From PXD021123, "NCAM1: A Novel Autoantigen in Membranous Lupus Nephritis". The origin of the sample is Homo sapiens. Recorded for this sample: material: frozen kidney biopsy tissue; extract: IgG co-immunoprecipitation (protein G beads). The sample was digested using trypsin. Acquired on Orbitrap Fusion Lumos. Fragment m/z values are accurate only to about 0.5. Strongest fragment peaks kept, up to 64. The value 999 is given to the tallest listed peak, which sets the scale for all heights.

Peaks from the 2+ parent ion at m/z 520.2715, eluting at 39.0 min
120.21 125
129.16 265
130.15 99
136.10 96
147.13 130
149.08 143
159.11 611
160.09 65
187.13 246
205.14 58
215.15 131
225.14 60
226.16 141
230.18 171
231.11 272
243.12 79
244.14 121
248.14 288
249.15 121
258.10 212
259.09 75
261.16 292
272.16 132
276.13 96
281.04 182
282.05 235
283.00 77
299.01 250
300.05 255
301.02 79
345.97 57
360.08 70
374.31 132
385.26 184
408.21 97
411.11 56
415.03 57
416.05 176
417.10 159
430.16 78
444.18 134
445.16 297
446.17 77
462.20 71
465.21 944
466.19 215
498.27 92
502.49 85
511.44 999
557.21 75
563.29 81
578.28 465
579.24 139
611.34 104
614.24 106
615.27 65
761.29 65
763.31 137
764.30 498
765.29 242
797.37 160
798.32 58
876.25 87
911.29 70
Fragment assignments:
- y1 +K, 147.13
- y2 +N, 261.16
- y3 +F, 408.21
- y4 +G, 465.21
- y5 +I, 578.28
- y6 +W, 764.30
- y7 +F, 911.29
- b2 +QF, 276.13
- b3 +W, 462.20
- y1-18, 129.16
- y2-18, 243.12
- y2-17, 244.14
- b2-18, 258.10
- b3-18, 444.18
- b3-17, 445.16
- b4-18, 557.21
- b5-18, 614.24
- b6-18, 761.29
- a2, 248.14
- precursor-18(2+), 511.44
- immonium F, 120.21
- immonium W, 159.11
- b3-17 isotope, 446.17
- y4 isotope, 466.19
- y5 isotope, 579.24
- y6 isotope, 765.29
Possible sequences:
1) QFWIGFNK: 99%
Chemical formula: C52H70N12O11
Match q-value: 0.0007
Source protein: Secretory phospholipase A2 receptor (PLA2R1, Q13018)
Residues: 733-740
Species: Homo sapiens
Measured neutral mass: 1038.528 Da